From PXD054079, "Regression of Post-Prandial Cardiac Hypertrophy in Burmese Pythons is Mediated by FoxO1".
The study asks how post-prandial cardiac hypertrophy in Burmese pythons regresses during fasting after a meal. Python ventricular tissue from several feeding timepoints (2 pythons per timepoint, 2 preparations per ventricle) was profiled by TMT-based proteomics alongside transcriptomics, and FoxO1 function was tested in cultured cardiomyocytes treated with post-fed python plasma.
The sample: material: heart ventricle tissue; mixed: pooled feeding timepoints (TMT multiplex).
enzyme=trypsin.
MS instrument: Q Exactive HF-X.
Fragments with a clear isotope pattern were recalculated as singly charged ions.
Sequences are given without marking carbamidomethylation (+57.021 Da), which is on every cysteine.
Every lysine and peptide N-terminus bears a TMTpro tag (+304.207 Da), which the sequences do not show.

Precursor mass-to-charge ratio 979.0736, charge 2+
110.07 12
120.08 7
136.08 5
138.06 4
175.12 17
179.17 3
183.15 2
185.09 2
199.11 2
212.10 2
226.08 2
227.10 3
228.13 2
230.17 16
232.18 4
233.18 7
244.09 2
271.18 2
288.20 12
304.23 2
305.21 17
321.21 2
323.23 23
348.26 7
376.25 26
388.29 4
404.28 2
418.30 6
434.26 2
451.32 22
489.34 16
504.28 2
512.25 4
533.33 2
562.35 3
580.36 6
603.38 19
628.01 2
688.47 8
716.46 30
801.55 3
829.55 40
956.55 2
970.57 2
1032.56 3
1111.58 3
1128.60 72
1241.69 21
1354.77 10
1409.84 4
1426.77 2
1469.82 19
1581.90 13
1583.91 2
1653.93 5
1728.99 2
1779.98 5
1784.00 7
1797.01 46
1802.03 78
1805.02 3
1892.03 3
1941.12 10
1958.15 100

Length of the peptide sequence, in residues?
Residue count: 15.

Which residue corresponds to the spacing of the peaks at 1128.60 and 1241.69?
The distance between the peaks is 113.09, which fits the residue mass of leucine or isoleucine (L/I), 113.08.

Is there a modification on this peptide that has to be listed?
Negative.

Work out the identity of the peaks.
y1 = 175.12; y2 = 288.20; y4 = 504.28; y10 = 1128.60; y11 = 1241.69; y12 = 1354.77; y14 = 1581.90; b1 = 376.25; b2 = 489.34; b3 = 603.38; b4 = 716.46; b5 = 829.55; y2-NH3 = 271.18; y10-NH3 = 1111.58; a1 = 348.26; a4 = 688.47; a5 = 801.55; precursor-NH3 2+ = 970.57; internal PANTQ = 512.25; intact tag = 305.21

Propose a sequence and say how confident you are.
AINLLPANTQISEIR (very strong)